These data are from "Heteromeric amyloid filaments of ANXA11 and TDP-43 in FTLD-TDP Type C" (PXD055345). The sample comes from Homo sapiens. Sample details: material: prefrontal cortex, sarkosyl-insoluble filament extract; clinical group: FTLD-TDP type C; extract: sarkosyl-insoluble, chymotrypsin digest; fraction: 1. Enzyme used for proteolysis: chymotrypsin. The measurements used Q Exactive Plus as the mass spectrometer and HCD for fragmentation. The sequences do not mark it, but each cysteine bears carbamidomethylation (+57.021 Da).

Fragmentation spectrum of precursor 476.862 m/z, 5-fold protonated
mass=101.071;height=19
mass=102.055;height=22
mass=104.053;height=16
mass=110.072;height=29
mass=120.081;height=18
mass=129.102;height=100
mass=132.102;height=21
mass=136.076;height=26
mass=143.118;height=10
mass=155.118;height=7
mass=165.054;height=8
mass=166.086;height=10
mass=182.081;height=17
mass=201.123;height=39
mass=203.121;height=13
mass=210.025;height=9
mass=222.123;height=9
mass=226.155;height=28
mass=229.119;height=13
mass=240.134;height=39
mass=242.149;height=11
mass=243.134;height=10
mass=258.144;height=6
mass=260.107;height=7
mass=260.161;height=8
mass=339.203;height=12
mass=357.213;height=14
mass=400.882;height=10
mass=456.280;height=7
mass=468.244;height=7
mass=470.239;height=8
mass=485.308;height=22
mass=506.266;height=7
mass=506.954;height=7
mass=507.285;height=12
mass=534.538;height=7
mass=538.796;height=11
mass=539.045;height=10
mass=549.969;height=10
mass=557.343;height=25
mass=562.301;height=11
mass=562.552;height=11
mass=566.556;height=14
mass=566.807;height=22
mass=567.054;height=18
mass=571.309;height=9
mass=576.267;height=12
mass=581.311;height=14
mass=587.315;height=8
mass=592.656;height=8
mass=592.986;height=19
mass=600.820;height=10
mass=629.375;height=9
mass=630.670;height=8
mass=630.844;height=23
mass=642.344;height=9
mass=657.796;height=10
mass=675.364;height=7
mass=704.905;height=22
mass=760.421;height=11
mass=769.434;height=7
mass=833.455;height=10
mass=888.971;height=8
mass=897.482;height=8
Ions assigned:
* 132.102 = y1 +L
* 260.161 = y2 +Q
* 485.308 = y4 +PK
* 557.343 = y9++
* 704.905 = y12++ +GTH
* 833.455 = y14++ +EQ
* 897.482 = y15++ +Q
* 642.344 = y16+++ +M
* 675.364 = y17+++ +V
* 229.119 = b2 +VE
* 357.213 = b3 +K
* 456.280 = b4 +V
* 587.315 = b5 +M
* 242.149 = y2-H2O
* 243.134 = y2-NH3
* 760.421 = y13-NH3++
* 888.971 = y15-NH3++
* 339.203 = b3-H2O
* 201.123 = a2
* 629.375 = internal PKFQK
* 101.071 = Imm-Q
* 102.055 = Imm-E
* 104.053 = Imm-M
* 110.072 = Imm-H
* 120.081 = Imm-F
ID: VEKVMQEQGTHPKFQKPKQL, 99%
Explained intensity: 40%; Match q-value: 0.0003; From protein: Myosin-9 (MYH9, P35579); Organism: Homo sapiens; Residues whose order the peaks leave open: V1-E2, E7-Q8, G9-H11, P12-K16, P17-K18